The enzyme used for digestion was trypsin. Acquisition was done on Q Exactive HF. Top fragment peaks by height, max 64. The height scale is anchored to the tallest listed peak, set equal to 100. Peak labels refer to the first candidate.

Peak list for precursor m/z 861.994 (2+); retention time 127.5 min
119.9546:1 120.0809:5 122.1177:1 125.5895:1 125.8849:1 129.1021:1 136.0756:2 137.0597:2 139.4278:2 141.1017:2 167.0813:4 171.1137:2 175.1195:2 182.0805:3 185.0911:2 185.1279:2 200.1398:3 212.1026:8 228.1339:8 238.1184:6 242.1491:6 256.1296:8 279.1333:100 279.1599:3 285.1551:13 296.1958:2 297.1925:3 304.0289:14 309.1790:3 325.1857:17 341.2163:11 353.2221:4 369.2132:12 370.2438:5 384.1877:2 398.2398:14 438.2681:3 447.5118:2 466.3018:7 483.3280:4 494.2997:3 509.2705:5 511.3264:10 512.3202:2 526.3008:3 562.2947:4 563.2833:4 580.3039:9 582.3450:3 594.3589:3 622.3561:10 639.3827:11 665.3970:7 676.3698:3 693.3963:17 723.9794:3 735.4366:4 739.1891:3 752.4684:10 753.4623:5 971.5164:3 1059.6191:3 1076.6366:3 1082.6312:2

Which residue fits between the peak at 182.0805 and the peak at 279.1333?
Measured gap 97.0528 versus residue mass 97.0528: a match to proline (P).

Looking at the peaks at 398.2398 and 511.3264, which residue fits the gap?
The gap is 113.0866, which matches leucine or isoleucine (L/I), residue mass 113.0841.

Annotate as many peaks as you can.
Y immonium 136.0756
int(PS-H2O) 167.0813
b2 171.1137
y1 182.0805
int(PS) 185.0911
int(AI) 185.1279
int(LN-CO) 200.1398
int(PN) 212.1026
int(LN) 228.1339
int(PSA-H2O) 238.1184
int(IQ) 242.1491
int(PSA) 256.1296
y2 279.1333
b3 285.1551
int(IPN) 325.1857
int(LNI) 341.2163
int(IPSA) 369.2132
a4 370.2438
b4 398.2398
int(IPNI) 438.2681
a5 483.3280
b5-NH3 494.2997
int(PNIPS) 509.2705
b5 511.3264
int(PNIPSA) 580.3039
b6-NH3 622.3561
b6 639.3827
b7-NH3 735.4366
b7 752.4684
y9 971.5164
b10-NH3 1059.6191
b10 1076.6366

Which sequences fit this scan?
GLNIIQIPNIPSAIPY (0.99)

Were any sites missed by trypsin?
There are none.